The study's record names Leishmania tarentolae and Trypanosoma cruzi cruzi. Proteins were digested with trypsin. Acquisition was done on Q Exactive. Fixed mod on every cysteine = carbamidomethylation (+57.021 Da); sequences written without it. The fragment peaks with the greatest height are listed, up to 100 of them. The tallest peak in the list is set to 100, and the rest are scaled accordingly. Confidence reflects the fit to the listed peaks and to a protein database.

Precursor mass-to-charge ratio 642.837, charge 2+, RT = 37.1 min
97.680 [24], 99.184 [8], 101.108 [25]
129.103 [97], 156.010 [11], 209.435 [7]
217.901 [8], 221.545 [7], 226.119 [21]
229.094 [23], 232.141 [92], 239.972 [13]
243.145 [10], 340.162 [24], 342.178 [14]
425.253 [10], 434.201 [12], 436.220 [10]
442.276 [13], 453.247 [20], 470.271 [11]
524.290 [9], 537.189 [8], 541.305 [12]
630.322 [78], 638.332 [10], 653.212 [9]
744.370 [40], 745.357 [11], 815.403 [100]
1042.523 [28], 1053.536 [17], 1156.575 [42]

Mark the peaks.
232.141 y2 +GR
434.201 y4 +SN[Deamidated]
630.322 y6 +PV
744.370 y7 +N
815.403 y8 +A
1042.523 y10 +NI
1156.575 y11 +N
243.145 b2 +KN
470.271 b4 +NI
1053.536 b10
226.119 b2-NH3
340.162 b3-NH3
453.247 b4-NH3
638.332 b6-NH3
101.108 a1
442.276 a4
229.094 NN internal
342.178 NNI internal

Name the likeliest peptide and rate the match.
KNNIANPVSN[Deamidated]GR
Conf.: 99%
Competing matches: -

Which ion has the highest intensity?
The ion y8 accounts for m/z 815.403: the last 8 residues (ANPVSNGR), charge 1+.